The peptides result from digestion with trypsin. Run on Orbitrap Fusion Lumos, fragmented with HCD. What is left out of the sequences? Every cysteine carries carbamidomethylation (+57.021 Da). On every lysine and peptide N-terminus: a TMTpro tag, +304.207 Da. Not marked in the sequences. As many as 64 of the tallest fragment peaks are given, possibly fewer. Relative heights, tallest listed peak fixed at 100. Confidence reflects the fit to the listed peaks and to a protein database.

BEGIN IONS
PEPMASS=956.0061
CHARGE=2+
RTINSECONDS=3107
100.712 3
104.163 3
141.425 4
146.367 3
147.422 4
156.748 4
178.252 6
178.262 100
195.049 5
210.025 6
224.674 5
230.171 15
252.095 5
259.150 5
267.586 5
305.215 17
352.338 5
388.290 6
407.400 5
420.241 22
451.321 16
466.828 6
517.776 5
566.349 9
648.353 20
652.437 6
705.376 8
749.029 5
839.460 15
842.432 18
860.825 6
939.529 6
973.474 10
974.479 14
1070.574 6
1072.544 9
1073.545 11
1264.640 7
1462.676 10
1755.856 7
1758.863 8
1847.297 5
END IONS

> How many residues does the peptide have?
Length: 11 residues.

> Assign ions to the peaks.
ion	m/z
y1 +K	451.321
y2 +D	566.349
y4 +CL	839.460
b1 +D	420.241
b3 +ID	648.353
b4 +G	705.376
b5 +H	842.432
b6 +M	973.474
b7 +V	1072.544
tag ion	305.215
b7 M+1	1073.545

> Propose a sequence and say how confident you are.
  DIDGHMVCLDK 0.99

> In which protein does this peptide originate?
Phospholipid hydroperoxide glutathione peroxidase GPX4 (Gpx4, O70325), residues 48 to 58.